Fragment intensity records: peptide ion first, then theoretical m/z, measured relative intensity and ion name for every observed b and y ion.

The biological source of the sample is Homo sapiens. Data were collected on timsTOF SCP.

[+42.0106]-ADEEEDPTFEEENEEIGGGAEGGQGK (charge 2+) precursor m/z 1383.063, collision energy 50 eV
817.380 / 999 "y10"; 446.236 / 788 "y5"; 1076.406 / 687 "b9"; 1059.506 / 596 "y12"; 389.214 / 550 "y4"
575.278 / 522 "y6"; 616.210 / 522 "b5"; 487.167 / 504 "b4"; 828.289 / 495 "b7"; 760.358 / 477 "y9"
930.464 / 257 "y11"; 1577.576 / 82 "b13"

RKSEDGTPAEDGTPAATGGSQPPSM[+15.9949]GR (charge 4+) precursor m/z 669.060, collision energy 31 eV
660.313 / 999 "y6"; 330.660 / 866 "y6++"; 665.314 / 623 "y14++"; 394.690 / 594 "y7++"; 232.140 / 487 "y2"
1007.459 / 483 "b21++"; 379.176 / 468 "y3"; 282.134 / 464 "y5++"; 581.269 / 442 "y12++"; 774.374 / 439 "b7"
616.305 / 428 "b5"; 672.805 / 413 "b13++"; 792.368 / 402 "b16++"; 536.257 / 387 "b10++"; 622.281 / 383 "b12++"
788.372 / 380 "y7"; 563.261 / 350 "y5"; 466.208 / 332 "y4"; 756.850 / 328 "b15++"; 871.403 / 324 "b18++"
943.430 / 324 "b20++"; 842.892 / 313 "b17++"; 436.217 / 310 "b8++"; 593.770 / 299 "b11++"; 471.736 / 277 "b9++"
673.326 / 243 "b6"; 932.425 / 221 "y9"; 989.447 / 214 "y10"; 875.404 / 195 "y8"; 899.914 / 184 "b19++"
501.278 / 177 "b4"; 942.464 / 118 "b9"; 1090.495 / 118 "y11"

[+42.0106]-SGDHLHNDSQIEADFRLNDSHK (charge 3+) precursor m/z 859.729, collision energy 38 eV
552.241 / 999 "b5"; 830.408 / 877 "y14++"; 508.767 / 865 "y8++"; 284.172 / 837 "y2"; 688.297 / 831 "b12++"
1013.472 / 755 "y17++"; 666.321 / 697 "y11++"; 371.204 / 691 "y3"; 786.892 / 674 "y13++"; 803.343 / 668 "b7"
601.799 / 569 "y10++"; 1103.991 / 517 "b19++"; 944.943 / 476 "y16++"; 1147.507 / 476 "b20++"; 689.300 / 447 "b6"
713.358 / 331 "y6"; 1016.527 / 331 "y8"; 439.157 / 320 "b4"; 1070.014 / 320 "y18++"; 503.205 / 285 "b9++"
1202.591 / 244 "y10"; 918.370 / 151 "b8"

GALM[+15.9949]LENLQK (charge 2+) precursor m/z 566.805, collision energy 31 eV
242.150 / 999 "b3"; 502.298 / 908 "y4"; 389.185 / 855 "b4"; 891.460 / 833 "y7"; 631.312 / 757 "b6"
275.171 / 605 "y2"; 631.341 / 590 "y5"; 744.425 / 553 "y6"; 1004.544 / 484 "y8"; 858.439 / 409 "b8"
388.255 / 363 "y3"; 502.269 / 356 "b5"; 745.355 / 340 "b7"

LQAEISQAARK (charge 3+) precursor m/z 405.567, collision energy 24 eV
445.288 / 999 "y4"; 660.379 / 723 "y6"; 442.230 / 655 "b4"; 387.235 / 573 "y7++"; 330.693 / 545 "y6++"
487.275 / 511 "y9++"; 374.251 / 430 "y3"; 451.756 / 430 "y8++"; 573.347 / 290 "y5"; 303.214 / 273 "y2"
773.463 / 259 "y7"; 902.505 / 239 "y8"; 551.304 / 208 "y10++"; 242.150 / 181 "b2"; 555.314 / 164 "b5"
313.187 / 150 "b3"; 642.346 / 116 "b6"

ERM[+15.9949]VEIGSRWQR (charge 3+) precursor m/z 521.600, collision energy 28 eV
537.772 / 999 "b9++"; 451.751 / 867 "y7++"; 565.807 / 728 "y9++"; 286.151 / 716 "b2"; 717.375 / 716 "y11++"
395.209 / 638 "y6++"; 532.255 / 554 "b4"; 303.178 / 493 "y2"; 489.257 / 463 "y3"; 774.381 / 427 "b6"
1074.536 / 271 "b9"; 661.297 / 265 "b5"

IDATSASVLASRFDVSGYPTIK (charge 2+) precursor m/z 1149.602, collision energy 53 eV
745.373 / 999 "b8"; 559.272 / 964 "b6"; 929.494 / 941 "b10"; 678.382 / 769 "y6"; 864.483 / 700 "y8"
458.297 / 551 "y4"; 1016.526 / 448 "b11"

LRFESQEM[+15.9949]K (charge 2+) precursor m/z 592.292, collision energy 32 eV
890.437 / 999 "b7"; 546.303 / 673 "b4"; 294.148 / 513 "y2"; 633.336 / 513 "b5"; 761.394 / 480 "b6"